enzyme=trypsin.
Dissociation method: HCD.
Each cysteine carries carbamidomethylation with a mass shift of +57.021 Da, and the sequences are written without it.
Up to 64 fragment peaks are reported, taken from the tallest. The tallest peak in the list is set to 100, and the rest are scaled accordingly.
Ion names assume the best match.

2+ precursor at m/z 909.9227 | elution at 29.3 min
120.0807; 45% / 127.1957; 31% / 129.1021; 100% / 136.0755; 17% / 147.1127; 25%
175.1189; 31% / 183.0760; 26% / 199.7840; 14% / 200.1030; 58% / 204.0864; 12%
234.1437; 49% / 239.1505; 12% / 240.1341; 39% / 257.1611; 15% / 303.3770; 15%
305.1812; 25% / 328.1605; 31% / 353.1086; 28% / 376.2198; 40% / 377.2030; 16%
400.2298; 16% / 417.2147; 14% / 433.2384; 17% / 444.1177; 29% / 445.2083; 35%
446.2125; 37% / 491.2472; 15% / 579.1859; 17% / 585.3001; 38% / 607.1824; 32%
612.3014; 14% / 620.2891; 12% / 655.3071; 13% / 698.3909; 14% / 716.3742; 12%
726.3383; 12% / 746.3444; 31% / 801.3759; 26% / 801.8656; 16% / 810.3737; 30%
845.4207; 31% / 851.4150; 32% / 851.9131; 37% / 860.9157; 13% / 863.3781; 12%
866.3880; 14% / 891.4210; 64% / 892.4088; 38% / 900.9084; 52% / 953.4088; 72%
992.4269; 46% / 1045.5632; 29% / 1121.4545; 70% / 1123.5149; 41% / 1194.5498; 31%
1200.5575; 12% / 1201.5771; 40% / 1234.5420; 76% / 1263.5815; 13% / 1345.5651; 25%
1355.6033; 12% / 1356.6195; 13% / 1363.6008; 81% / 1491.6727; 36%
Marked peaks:
mz,ion
129.10,y(1)-H2O
147.11,y(1)
183.08,b(2)-NH3
200.10,b(2)
234.14,y(2)
257.16,int(QK)
305.18,y(3)
328.16,b(3)
376.22,y(4)
491.25,y(5)
585.30,b(5)
620.29,y(6)
698.39,b(6)
746.34,y(13)++
801.38,y(14)-H2O++
801.87,y(14)-NH3++
810.37,y(14)++
863.38,y(8)
900.91,precursor-H2O++
992.43,y(9)
1121.45,y(10)
1234.54,y(11)
1345.57,y(12)-H2O
1363.60,y(12)
1491.67,y(13)
Potential peptides:
* AQQKELEENEEDAASK - very strong, 99%
Theoretical neutral mass: 1817.8279 Da
Explained intensity: 49%
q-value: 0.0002
Residues whose order the peaks leave open: A1-Q2, N9-E10